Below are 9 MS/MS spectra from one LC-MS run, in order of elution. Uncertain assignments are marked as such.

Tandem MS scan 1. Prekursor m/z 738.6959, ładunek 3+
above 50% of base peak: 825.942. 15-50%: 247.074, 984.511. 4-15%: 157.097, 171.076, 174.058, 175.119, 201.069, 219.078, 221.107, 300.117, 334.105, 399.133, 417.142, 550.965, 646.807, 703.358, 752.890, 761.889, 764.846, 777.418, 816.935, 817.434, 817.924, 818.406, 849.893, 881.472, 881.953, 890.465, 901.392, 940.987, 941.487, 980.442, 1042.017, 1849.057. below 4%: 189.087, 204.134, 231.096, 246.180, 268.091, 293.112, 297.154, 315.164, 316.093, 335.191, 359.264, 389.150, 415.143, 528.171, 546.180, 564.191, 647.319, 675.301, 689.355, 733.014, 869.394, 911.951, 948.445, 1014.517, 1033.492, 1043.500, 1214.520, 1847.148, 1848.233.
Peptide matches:
- MDSTEPPYSQK(+14.02)RYEEIVK, probability 0.20
- MDSTEPPYSQKR(+14.02)YEEIVK, probability 0.15
Marked peaks for the first candidate: y13++ = 825.942 | b2 = 247.074 | y16++ = 984.511 | y17++ = 1042.017 | a2 = 219.078 | y12++ = 777.418 | y15++ M+1 = 941.487 | y14++ = 890.465 | b4-H2O = 417.142 | y13-NH3++ = 817.434 | b3 = 334.105 | y15++ = 940.987 | ST-H2O internal = 171.076 | y13-H2O++ = 816.935 | y14-NH3++ = 881.953 | y2 = 246.180 | b3-H2O = 316.093 | TE internal = 231.096 | b5 = 564.191 | p-NH3+++ = 733.014 | YE internal = 293.112 | y3 = 359.264 | ST internal = 189.087 | b5-H2O = 546.180

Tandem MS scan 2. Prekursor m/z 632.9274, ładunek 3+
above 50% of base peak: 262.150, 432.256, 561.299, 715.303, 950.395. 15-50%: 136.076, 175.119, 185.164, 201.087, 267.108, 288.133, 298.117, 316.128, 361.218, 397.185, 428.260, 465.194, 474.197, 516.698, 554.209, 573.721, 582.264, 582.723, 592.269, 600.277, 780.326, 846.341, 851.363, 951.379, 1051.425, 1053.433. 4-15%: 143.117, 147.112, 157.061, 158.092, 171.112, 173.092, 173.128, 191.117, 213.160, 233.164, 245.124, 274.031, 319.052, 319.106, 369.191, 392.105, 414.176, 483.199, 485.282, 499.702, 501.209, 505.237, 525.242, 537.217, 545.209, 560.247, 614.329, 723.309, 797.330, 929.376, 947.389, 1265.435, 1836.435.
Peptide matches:
- HEFSVDM(+15.99)T(-18.01)CGGCAEAVSR, probability 0.75
Marked peaks: y4 = 432.256 | b6 = 715.303 | y5 = 561.299 | y2 = 262.150 | y3 = 361.218 | y1 = 175.119 | b2 = 267.108 | b5 = 600.277 | AE internal = 201.087 | b5-H2O = 582.264 | y2-NH3 = 245.124 | b4 = 501.209 | b12 = 1265.435 | y6-H2O = 614.329 | AE-CO internal = 173.092 | y1-NH3 = 158.092 | b3 = 414.176 | AV internal = 171.112 | b4-H2O = 483.199 | AV-CO internal = 143.117

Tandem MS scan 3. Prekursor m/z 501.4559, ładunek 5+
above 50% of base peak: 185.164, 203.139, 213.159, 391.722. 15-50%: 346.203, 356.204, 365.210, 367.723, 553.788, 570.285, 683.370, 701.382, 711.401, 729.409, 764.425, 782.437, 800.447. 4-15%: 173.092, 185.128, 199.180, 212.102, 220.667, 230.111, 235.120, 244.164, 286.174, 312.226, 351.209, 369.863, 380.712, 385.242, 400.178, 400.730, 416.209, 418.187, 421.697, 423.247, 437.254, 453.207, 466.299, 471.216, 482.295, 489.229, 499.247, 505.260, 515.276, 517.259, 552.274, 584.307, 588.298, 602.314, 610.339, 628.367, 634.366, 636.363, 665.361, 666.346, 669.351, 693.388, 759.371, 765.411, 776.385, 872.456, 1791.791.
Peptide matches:
- HRLVNAC(+47.98)LAEELPHIHAFEQK, probability 0.40
Marked peaks: y9++ = 553.788 | b6++ = 346.203 | b7++ = 421.697 | y8++ = 505.260 | y7 = 872.456 | y6 = 759.371

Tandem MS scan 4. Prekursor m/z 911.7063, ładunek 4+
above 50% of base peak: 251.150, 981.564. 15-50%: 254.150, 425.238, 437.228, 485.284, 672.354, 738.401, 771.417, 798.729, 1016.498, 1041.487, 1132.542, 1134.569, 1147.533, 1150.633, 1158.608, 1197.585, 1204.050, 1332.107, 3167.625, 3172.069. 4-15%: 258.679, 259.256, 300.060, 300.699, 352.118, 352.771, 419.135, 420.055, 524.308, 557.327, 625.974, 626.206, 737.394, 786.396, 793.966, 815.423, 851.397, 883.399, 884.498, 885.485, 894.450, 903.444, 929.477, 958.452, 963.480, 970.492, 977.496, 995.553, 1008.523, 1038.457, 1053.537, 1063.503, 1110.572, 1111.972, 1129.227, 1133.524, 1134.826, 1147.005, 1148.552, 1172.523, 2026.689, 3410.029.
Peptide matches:
- IHWWE(-18.01)NVYGFDM(+15.99)SCIKDVAIKEPLVDVVDPK, probability 0.10
- IHWWENVYGFDM(+15.99)S(-18.01)CIKDVAIKEPLVDVVDPK, probability 0.10
- IHWWENVYGFDM(+15.99)SCIKD(-18.01)VAIKEPLVDVVDPK, probability 0.10
- IHWWENVYGFD(-18.01)M(+15.99)SCIKDVAIKEPLVDVVDPK, probability 0.10
Marked peaks for the first candidate: b2 = 251.150 | y9 = 981.564 | b3 = 437.228 | y7 = 771.417 | y6 = 672.354 | b22++ = 1332.107 | PLVD internal = 425.238 | PLVDV internal = 524.308 | b24+++ = 958.452 | b19++ = 1147.005 | y8 = 884.498 | y5 = 557.327

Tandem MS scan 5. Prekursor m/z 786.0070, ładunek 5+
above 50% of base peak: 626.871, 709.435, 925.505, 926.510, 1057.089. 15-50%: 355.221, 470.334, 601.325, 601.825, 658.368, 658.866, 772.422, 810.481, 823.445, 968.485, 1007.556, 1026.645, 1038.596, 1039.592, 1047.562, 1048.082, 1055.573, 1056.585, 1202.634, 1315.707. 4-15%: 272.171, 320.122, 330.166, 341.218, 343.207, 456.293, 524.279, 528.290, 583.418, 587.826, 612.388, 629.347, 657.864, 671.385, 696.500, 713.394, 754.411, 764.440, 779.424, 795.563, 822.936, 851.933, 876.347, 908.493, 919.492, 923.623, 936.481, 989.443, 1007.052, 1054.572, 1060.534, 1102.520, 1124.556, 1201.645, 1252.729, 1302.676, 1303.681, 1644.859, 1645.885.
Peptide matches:
- SRGIGTVTFEQSIEAVQAISM(+15.99)FNGQLLFDRPMHVK isolated at M+3, probability 0.30
- SRGIGTVTFEQSIEAVQAISMFNGQLLFDRPM(+15.99)HVK isolated at M+3, probability 0.25
Marked peaks for the first candidate: y16++ = 968.485 | b8 = 772.422 | b7 = 671.385 | y16-CH4SO++ = 936.481 | y19++ = 1124.556 | y18++ = 1060.534 | b8-H2O = 754.411 | b9 = 919.492

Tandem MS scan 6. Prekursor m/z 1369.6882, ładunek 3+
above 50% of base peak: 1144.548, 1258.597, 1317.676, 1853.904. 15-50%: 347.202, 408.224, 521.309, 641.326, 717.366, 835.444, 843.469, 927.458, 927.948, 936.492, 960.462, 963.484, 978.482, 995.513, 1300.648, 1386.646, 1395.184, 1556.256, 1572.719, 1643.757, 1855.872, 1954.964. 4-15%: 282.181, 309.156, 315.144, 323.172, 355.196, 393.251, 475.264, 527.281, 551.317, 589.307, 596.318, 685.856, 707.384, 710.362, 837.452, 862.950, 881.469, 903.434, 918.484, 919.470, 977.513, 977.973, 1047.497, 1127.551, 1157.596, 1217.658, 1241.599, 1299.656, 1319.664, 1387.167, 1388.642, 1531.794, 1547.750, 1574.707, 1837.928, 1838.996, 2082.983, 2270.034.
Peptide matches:
- SAPVPVTTQNPPGAPPNVLWQTPLAWQNPSGWQNQTAR isolated at M+1, probability 0.90
Marked peaks: y10 = 1144.548 | y11 = 1258.597 | y16 = 1853.904 | b14 = 1317.676 | y12 = 1386.646 | y24++ = 1395.184 | y13 = 1572.719 | b10 = 995.513 | y16++ = 927.458 | y28++ = 1556.256 | PVTTQN internal = 641.326 | y6 = 717.366 | PPNVL internal = 521.309 | y8 = 960.462 | y14 = 1643.757 | b10-NH3 = 978.482 | y17 = 1954.964 | b14-NH3 = 1300.648 | PPNV internal = 408.224 | y3 = 347.202 | y5 = 589.307 | b4 = 355.196 | PLA internal = 282.181 | b9 = 881.469 | y17++ = 977.973 | PVTTQ internal = 527.281 | PLAWQ internal = 596.318 | WQ internal = 315.144 | PPNVLW internal = 707.384 | PLAWQN internal = 710.362 | y18 = 2082.983 | PVPV internal = 393.251 | y28-NH3++ = 1547.750 | b6 = 551.317 | b14-H2O = 1299.656 | y7 = 903.434 | PPGA internal = 323.172 | b10-H2O = 977.513 | NPP internal = 309.156 | y4 = 475.264 | y9 = 1047.497

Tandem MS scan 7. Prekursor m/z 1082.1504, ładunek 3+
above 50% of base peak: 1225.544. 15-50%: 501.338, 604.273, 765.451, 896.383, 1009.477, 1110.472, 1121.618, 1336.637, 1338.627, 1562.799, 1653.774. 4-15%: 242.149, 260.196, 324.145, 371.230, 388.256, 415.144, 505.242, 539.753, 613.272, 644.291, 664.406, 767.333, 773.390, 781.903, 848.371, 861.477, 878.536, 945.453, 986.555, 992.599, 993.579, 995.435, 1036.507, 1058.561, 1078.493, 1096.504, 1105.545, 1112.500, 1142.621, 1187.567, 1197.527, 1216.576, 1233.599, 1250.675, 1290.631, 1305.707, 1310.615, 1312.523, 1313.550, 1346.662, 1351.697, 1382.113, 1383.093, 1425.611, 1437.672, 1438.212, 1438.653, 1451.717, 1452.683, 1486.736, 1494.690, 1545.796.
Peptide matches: no confident match

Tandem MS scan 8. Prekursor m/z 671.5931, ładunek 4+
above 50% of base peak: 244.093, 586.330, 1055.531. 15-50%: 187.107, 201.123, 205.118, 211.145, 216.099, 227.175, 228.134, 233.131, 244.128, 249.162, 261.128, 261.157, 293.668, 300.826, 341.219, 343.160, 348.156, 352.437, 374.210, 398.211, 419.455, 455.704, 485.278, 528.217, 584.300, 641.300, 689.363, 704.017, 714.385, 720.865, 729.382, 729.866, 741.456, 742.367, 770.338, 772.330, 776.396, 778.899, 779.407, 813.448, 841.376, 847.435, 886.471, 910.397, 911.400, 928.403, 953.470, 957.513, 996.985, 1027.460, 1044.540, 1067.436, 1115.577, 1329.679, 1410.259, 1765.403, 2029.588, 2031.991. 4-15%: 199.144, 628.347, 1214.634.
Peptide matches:
- HFNELEASVVVQDVASALDFLHNK isolated at M+1, probability 0.99
Marked peaks: y2-NH3 = 244.128 | y10 = 1115.577 | VQD internal = 343.160 | b4 = 528.217 | b5 = 641.300 | b6 = 770.338 | b8-H2O M+1 = 911.400 | b8-H2O = 910.397 | y9 = 1044.540 | y13-NH3++ = 720.865 | y12 = 1329.679 | b8-H2O++ = 455.704 | y14++ M+1 = 779.407 | y2 = 261.157 | y3 = 398.211 | y8 = 957.513 | b8 = 928.403 | y14++ = 778.899 | y7 = 886.471 | b9 = 1027.460 | b7 = 841.376 | y11 = 1214.634

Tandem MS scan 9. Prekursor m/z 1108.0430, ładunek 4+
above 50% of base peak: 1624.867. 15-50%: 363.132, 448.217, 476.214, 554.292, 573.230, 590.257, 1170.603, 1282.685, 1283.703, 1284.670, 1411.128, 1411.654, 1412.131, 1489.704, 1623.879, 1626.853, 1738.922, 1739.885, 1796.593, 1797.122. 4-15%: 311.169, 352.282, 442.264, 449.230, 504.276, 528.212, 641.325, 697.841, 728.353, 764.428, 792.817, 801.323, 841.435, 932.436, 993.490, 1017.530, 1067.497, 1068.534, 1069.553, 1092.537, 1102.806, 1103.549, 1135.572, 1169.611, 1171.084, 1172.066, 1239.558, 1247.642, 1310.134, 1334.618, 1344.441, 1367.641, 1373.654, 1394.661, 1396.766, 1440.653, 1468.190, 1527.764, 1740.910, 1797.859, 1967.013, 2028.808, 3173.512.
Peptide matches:
- KSLIDMYSEVLDVLSDYDASYNTQDHLPRVVVVGDQSAGK isolated at M+2, probability 0.30
- KSLIDMYSEVLDVLSDYDASYN(+0.98)TQDHLPRVVVVGDQSAGK isolated at M+1, probability 0.20
- KSLIDMYSEVLDVLSDYDASYNTQ(+0.98)DHLPRVVVVGDQSAGK isolated at M+1, probability 0.05
- KSLIDMYSEVLDVLSDYDASYNTQDHLPRVVVVGDQ(+0.98)SAGK isolated at M+1, probability 0.05
Marked peaks for the first candidate: b12++ = 697.841 | y22++ = 1171.084 | b12 = 1394.661 | b9 = 1067.497 | y25++ = 1367.641 | y24++ = 1310.134 | y21++ = 1135.572

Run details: organism=Homo sapiens. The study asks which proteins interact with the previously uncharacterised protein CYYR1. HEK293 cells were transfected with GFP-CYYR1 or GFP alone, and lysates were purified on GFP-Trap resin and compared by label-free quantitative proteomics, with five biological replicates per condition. The sample: strain: HEK293; material: cell lysate; extract: GFP-Trap affinity pull-down. The protease used was trypsin. Instrument: Q Exactive HF-X, HCD.